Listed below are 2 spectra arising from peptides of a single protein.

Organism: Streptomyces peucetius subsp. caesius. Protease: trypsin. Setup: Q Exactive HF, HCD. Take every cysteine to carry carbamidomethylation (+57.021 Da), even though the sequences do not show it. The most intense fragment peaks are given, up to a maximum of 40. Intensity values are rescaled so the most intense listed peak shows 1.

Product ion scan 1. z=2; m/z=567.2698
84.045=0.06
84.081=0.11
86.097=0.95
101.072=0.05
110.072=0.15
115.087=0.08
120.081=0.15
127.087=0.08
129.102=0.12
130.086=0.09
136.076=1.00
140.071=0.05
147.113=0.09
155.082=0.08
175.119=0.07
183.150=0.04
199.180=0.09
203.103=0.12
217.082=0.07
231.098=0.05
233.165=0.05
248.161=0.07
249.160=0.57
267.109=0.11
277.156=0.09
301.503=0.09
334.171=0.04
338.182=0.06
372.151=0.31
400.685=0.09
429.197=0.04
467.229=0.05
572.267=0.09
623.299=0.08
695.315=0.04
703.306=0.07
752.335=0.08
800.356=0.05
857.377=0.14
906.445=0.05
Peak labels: y3 +HES 372.15 | y5 +SL 572.27 | y6 +M 703.31 | y7 +P 800.36 | y7^2 400.69 | y8 +G 857.38 | y8^2 429.20 | b2 +IY 277.16 | b3 +G 334.17 | y2-18 217.08 | y4-18 467.23 | a2 249.16 | internal GP-28 127.09 | internal GP 155.08 | internal HE 267.11 | internal SLH 338.18 | internal PMSLHE 695.32 | immonium E-18 84.05 | immonium L/I 86.10 | immonium H 110.07 | immonium Y 136.08
Candidate sequences:
1) IYGPMSLHES, 0.99

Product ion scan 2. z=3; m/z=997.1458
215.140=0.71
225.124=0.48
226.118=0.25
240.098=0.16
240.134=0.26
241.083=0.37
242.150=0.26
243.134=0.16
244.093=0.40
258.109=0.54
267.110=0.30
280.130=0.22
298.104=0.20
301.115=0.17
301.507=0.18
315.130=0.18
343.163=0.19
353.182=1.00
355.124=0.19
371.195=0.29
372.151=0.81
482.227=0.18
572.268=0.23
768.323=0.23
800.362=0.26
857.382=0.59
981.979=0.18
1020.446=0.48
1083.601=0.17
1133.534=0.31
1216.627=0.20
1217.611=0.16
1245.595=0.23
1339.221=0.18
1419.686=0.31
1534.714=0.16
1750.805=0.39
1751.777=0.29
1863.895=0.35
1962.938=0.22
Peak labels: y3 +HES 372.15 | y5 +SL 572.27 | y7 +PM 800.36 | y8 +G 857.38 | y9 +Y 1020.45 | y10 +I 1133.53 | y13 +GTK 1419.69 | y14 +D 1534.71 | y16 +SE 1750.81 | y17 +L 1863.90 | y18 +V 1962.94 | y18^2 981.98 | y24^2 1245.60 | b2 +EL 243.13 | b3 +Q 371.20 | b2-18 225.12 | b3-18 353.18 | b4-18 482.23 | a2 215.14 | internal QE-18 240.10 | internal LQ 242.15 | internal DQ 244.09 | internal QE 258.11 | internal HE 267.11 | internal GGAD 301.12 | internal QEG 315.13 | internal DQV 343.16
Candidate sequences:
1) ELQEGGADQVVLSEDGTKIYGPMSLHES, 0.99

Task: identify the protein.
Mtc1 family protein (OGH68_09540, A0ABY6I4N8).

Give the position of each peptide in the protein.
ELQEGGADQVVLSEDGTKIYGPMSLHES (40-67), IYGPMSLHES (58-67).

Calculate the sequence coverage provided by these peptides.
The protein has 67 residues and they cover 28 of them (42%).